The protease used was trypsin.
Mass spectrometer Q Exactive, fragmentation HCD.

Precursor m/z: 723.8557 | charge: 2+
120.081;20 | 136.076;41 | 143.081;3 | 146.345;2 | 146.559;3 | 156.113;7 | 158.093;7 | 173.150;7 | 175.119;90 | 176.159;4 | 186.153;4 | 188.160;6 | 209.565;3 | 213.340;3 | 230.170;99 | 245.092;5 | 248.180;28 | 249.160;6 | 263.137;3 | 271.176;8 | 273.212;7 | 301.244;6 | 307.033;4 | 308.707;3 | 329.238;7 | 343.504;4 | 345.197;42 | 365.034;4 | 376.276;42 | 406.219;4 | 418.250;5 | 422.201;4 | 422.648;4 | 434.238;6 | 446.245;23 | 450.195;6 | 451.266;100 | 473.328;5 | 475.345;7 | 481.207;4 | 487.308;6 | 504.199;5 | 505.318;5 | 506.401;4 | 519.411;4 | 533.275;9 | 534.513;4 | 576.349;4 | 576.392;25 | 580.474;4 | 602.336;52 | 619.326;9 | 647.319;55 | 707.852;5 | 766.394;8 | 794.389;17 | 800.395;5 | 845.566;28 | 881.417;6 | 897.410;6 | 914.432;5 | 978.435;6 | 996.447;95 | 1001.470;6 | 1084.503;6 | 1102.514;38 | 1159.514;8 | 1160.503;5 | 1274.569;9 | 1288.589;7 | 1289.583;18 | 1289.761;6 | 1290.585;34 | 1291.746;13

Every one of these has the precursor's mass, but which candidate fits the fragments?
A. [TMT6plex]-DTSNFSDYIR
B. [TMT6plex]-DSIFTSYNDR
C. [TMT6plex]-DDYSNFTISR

A

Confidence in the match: secure
Fragment annotation:
| m/z | ion |
|---|---|
| 175.119 | y1 |
| 451.266 | y3 |
| 800.395 | y6 |
| 914.432 | y7 |
| 1001.470 | y8 |
| 1102.514 | y9 |
| 345.197 | b1 |
| 446.245 | b2 |
| 533.275 | b3 |
| 647.319 | b4 |
| 794.389 | b5 |
| 881.417 | b6 |
| 996.447 | b7 |
| 1159.514 | b8 |
| 158.093 | y1-NH3 |
| 271.176 | y2-NH3 |
| 434.238 | y3-NH3 |
| 897.410 | y7-NH3 |
| 1084.503 | y9-H2O |
| 978.435 | b7-H2O |
| 418.250 | a2 |
| 619.326 | a4 |
| 766.394 | a5 |
| 450.195 | int TSNF |
| 120.081 | immonium F |
| 136.076 | immonium Y |
| 230.170 | intact tag |